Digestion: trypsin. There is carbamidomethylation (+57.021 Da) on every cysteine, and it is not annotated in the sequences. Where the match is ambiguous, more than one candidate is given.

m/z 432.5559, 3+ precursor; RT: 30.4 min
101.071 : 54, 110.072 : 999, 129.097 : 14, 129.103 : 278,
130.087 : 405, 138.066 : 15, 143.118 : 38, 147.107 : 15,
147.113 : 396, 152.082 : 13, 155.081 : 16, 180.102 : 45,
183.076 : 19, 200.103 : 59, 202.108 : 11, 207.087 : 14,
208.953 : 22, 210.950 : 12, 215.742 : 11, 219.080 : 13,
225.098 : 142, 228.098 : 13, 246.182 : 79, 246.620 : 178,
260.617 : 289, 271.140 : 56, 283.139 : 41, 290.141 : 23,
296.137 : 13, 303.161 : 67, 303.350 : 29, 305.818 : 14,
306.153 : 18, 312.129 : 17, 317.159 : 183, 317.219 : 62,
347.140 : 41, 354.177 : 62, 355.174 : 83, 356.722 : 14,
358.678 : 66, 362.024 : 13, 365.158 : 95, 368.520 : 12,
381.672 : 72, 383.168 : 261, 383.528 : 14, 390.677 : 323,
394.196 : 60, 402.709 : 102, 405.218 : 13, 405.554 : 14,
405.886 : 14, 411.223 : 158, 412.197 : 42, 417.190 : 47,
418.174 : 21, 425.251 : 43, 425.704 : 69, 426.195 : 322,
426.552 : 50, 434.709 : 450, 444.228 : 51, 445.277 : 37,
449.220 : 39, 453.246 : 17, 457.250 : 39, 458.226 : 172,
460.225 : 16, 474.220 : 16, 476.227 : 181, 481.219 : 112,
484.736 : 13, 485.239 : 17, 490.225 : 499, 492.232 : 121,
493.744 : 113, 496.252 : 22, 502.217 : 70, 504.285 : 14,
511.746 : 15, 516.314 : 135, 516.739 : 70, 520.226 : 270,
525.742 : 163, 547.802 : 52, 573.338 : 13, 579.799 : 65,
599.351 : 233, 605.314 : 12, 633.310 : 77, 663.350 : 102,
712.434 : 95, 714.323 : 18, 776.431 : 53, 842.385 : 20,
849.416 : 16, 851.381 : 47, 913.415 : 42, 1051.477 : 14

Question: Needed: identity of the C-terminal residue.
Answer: It is lysine (K).

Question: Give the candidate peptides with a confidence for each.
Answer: HSSAHLM[Oxidation]AQAVK, probability 99%

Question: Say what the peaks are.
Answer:
m/z 101.071: Imm-Q
m/z 110.072: Imm-H
m/z 129.103: y1-H2O
m/z 130.087: y1-NH3
m/z 147.113: y1
m/z 200.103: internal AQ
m/z 207.087: b2-H2O
m/z 219.080: internal M[Oxidation]A
m/z 225.098: b2
m/z 246.182: y2
m/z 260.617: b5++
m/z 271.140: internal AQA
m/z 296.137: internal SAH
m/z 312.129: b3
m/z 317.159: b6++
m/z 317.219: y3
m/z 347.140: internal M[Oxidation]AQ
m/z 355.174: a4
m/z 365.158: b4-H2O
m/z 381.672: b7-H2O++
m/z 383.168: b4
m/z 390.677: b7++
m/z 411.223: precursor-CH4SO+++
m/z 417.190: b8-H2O++
m/z 418.174: internal M[Oxidation]AQA
m/z 425.251: y8-CH4SO++
m/z 426.195: b8++
m/z 426.552: precursor-H2O+++
m/z 445.277: y4
m/z 457.250: y8++
m/z 460.225: internal LM[Oxidation]AQ
m/z 481.219: b9-H2O++
m/z 490.225: b9++
m/z 492.232: a5
m/z 502.217: b5-H2O
m/z 516.314: y5
m/z 516.739: b10-H2O++
m/z 520.226: b5
m/z 525.742: b10++
m/z 547.802: y11-CH4SO++
m/z 579.799: y11++
m/z 599.351: y6-CH4SO
m/z 605.314: a6
m/z 633.310: b6
m/z 663.350: y6
m/z 712.434: y7-CH4SO
m/z 776.431: y7
m/z 851.381: b8

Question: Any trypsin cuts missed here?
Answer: There are none.

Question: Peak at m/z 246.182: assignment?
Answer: It is y2 at m/z 246.182: the last 2 residues (VK), charge 1+.

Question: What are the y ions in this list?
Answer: y1, y2, y3, y4, y5, y6, y7, y8 and y11.